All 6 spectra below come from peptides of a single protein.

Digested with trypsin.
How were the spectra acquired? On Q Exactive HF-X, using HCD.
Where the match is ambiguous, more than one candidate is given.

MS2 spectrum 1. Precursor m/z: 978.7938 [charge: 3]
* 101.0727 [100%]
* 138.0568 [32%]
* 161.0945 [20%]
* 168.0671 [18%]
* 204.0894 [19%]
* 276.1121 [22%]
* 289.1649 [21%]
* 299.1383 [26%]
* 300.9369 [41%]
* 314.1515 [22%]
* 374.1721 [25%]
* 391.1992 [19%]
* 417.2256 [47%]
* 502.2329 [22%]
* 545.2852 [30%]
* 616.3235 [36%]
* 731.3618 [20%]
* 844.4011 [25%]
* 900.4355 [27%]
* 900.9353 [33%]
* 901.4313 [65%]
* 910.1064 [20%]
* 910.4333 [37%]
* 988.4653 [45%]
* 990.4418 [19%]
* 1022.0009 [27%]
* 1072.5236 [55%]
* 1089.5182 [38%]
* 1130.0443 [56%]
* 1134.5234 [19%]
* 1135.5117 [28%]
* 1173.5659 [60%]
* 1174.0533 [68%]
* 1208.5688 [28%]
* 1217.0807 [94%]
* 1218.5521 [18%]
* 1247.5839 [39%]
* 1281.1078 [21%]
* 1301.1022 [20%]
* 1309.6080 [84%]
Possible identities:
1) TSQGQSSN(deam)TSRPAAQGQGTTSGNNAQGANR - 0.99
Fragment matches: 101.0727 [Imm-Q], 1217.0807 [y25^2], 1309.6080 [y27^2], 901.4313 [y9], 1173.5659 [y24^2], 1130.0443 [y23^2], 1072.5236 [y22^2], 417.2256 [y4], 988.4653 [y10], 1247.5839 [y13], 1089.5182 [y11], 616.3235 [y6], 900.9353 [y19^2 iso1], 545.2852 [y5], 1135.5117 [b11], 1208.5688 [y25-NH3^2], 1022.0009 [y21^2], 900.4355 [y19^2], 299.1383 [b3-H2O], 374.1721 [b4], 844.4011 [y8], 314.1515 [QGQ internal], 502.2329 [b5], 289.1649 [y2], 1281.1078 [y26^2], 1301.1022 [y27-NH3^2], 161.0945 [a2]

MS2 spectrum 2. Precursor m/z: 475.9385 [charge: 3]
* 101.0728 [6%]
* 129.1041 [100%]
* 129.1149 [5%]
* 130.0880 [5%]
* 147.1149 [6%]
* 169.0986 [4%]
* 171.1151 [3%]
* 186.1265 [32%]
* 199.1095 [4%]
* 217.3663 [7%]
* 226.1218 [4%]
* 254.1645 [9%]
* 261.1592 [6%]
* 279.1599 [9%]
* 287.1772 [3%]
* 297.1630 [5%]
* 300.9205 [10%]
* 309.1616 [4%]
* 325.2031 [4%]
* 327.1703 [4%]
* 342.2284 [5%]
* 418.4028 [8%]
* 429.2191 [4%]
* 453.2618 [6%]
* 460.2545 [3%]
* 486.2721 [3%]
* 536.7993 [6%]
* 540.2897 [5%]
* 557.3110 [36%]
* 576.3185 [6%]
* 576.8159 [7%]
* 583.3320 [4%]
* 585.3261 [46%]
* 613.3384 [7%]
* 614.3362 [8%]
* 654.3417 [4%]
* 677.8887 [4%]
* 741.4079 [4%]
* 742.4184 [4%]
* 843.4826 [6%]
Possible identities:
1) AGKPTQTGKPAQNK - 0.99
Fragment matches: 129.1041 [y1-H2O], 585.3261 [y11^2], 557.3110 [y5], 279.1599 [y5^2], 613.3384 [PTQTGK internal], 576.8159 [y11-NH3^2], 147.1149 [y1], 576.3185 [y11-H2O^2], 101.0728 [a2], 261.1592 [y2], 536.7993 [y10^2], 843.4826 [y8], 540.2897 [y5-NH3], 130.0880 [y1-NH3], 309.1616 [PTQ-H2O internal], 677.8887 [y13^2], 583.3320 [b6], 169.0986 [b4-NH3^2], 741.4079 [b8], 327.1703 [PTQ internal], 486.2721 [y9^2], 460.2545 [y4], 287.1772 [TGK internal]

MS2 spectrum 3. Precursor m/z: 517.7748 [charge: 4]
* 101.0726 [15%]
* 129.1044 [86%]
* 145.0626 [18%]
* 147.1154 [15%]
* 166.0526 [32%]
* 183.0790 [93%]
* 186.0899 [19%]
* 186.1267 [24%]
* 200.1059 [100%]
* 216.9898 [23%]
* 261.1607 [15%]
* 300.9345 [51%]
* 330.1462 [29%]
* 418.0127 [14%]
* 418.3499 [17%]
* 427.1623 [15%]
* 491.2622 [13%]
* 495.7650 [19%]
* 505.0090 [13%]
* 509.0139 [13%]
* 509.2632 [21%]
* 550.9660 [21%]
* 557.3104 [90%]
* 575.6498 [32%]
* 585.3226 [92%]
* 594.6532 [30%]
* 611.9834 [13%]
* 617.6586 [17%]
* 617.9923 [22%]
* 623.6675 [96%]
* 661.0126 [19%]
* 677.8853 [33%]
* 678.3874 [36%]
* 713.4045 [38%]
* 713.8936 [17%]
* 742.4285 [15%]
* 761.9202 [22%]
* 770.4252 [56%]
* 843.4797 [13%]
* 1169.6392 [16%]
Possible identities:
1) AQSGGQNAGKPTQTGKPAQNK - 0.99
Fragment matches: 200.1059 [b2], 623.6675 [y19^3], 183.0790 [b2-NH3], 585.3226 [y11^2], 557.3104 [y5], 129.1044 [y1-H2O], 770.4252 [y15^2], 713.4045 [y14^2], 678.3874 [y13^2 iso1], 677.8853 [y13^2], 575.6498 [y17^3], 594.6532 [y18^3], 330.1462 [QSGG internal], 186.1267 [GK internal], 761.9202 [y15-NH3^2], 186.0899 [GQ internal], 145.0626 [SG internal], 1169.6392 [y11], 101.0726 [Imm-Q], 147.1154 [y1], 742.4285 [y7], 261.1607 [y2], 843.4797 [y8]

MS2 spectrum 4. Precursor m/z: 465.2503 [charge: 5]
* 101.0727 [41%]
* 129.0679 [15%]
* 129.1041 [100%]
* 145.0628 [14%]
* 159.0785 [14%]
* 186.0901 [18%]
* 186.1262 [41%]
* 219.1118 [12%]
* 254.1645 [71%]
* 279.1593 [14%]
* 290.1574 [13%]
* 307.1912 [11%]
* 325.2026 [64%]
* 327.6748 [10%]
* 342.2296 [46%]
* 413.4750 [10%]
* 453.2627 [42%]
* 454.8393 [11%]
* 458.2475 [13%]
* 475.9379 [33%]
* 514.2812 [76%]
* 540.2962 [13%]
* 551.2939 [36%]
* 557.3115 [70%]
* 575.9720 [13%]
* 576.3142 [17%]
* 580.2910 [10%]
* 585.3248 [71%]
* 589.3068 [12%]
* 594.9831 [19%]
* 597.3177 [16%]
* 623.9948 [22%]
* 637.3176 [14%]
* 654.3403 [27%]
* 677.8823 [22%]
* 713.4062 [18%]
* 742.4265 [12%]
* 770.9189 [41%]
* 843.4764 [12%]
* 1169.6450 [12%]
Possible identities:
1) RPAQSGGQN(deam)AGKPTQTGKPAQNK - 0.95
Fragment matches: 129.1041 [y1-H2O], 514.2812 [y15^3], 254.1645 [b2], 585.3248 [y11^2], 557.3115 [y5], 325.2026 [b3], 453.2627 [b4], 186.1262 [GK internal], 101.0727 [Imm-Q], 770.9189 [y15^2], 475.9379 [y14^3], 654.3403 [b7], 623.9948 [y19^3], 677.8823 [y13^2], 594.9831 [y18^3], 713.4062 [y14^2], 186.0901 [GQ internal], 576.3142 [y11-H2O^2], 597.3177 [b6], 129.0679 [AG internal], 637.3176 [b7-NH3], 145.0628 [SG internal], 279.1593 [y5^2], 159.0785 [TG internal], 290.1574 [b6-H2O^2], 540.2962 [b5], 575.9720 [y17^3], 1169.6450 [y11], 843.4764 [y8], 589.3068 [b18^3], 742.4265 [y7], 307.1912 [b3-H2O], 327.6748 [b7^2], 580.2910 [b6-NH3]

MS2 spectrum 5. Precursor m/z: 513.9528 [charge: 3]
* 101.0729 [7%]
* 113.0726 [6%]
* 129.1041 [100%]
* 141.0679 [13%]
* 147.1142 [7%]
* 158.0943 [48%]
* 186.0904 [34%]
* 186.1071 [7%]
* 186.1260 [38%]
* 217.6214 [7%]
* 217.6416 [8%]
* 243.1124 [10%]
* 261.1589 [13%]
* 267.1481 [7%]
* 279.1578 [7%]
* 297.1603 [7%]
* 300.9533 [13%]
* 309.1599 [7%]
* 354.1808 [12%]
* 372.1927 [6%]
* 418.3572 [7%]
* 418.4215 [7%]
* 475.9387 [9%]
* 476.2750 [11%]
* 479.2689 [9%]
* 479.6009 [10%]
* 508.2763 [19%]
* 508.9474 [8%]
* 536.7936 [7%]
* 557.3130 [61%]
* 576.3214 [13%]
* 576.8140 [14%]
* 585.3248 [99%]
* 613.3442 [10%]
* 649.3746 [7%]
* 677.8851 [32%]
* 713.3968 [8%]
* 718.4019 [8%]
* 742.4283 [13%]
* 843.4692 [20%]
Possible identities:
1) NAGKPTQTGKPAQNK - 0.99
Fragment matches: 129.1041 [y1-H2O], 585.3248 [y11^2], 557.3130 [y5], 158.0943 [a2], 186.1260 [GK internal], 186.0904 [b2], 677.8851 [y13^2], 843.4692 [y8], 508.2763 [p-NH3^3], 576.8140 [y11-NH3^2], 576.3214 [b12^2], 261.1589 [y2], 742.4283 [y7], 354.1808 [b4-NH3], 476.2750 [y14^3 iso1], 243.1124 [b3], 475.9387 [y14^3], 713.3968 [y14^2], 297.1603 [PAQ internal], 279.1578 [y5^2], 147.1142 [y1], 536.7936 [y10^2], 186.1071 [b4^2], 101.0729 [Imm-Q], 649.3746 [y12^2], 372.1927 [y3-NH3]

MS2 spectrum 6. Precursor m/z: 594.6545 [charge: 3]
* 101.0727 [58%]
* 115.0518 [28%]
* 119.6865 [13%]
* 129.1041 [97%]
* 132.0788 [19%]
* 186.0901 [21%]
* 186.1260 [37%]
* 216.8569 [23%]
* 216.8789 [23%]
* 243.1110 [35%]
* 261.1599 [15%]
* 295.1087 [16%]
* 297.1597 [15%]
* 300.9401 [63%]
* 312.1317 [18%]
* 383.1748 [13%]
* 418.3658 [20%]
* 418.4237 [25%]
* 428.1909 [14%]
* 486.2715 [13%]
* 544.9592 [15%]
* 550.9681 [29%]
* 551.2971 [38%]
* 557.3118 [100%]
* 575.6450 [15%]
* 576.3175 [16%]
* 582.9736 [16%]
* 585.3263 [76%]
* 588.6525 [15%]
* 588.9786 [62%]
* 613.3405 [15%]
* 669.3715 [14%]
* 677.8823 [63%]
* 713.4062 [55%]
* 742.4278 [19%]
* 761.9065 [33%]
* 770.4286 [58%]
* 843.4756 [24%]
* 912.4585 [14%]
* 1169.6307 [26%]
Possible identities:
1) GGQNAGKPTQTGKPAQNK - 0.99
Fragment matches: 557.3118 [y5], 129.1041 [y1-H2O], 585.3263 [y11^2], 677.8823 [y13^2], 588.9786 [p-NH3^3], 770.4286 [y15^2], 101.0727 [Imm-Q], 713.4062 [y14^2], 186.1260 [GK internal], 243.1110 [b3], 761.9065 [y15-NH3^2], 115.0518 [b2], 1169.6307 [y11], 843.4756 [y8], 186.0901 [GQ internal], 742.4278 [y7], 576.3175 [y11-H2O^2], 588.6525 [p-H2O^3], 297.1597 [PAQ internal], 613.3405 [PTQTGK internal], 261.1599 [y2], 575.6450 [y17^3], 428.1909 [b5], 669.3715 [y13-NH3^2], 486.2715 [y9^2]

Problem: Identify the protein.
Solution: Translation initiation factor IF-2 (infB, A0AAW9JZQ6, Carnobacterium maltaromaticum).

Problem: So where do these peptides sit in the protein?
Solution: RPAQSGGQNAGKPTQTGKPAQNK (88-110), AQSGGQNAGKPTQTGKPAQNK (90-110), GGQNAGKPTQTGKPAQNK (93-110), NAGKPTQTGKPAQNK (96-110), AGKPTQTGKPAQNK (97-110), TSQGQSSNTSRPAAQGQGTTSGNNAQGANR (165-194).

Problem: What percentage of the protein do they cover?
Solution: Coverage by residue: 53 of 825 (6%).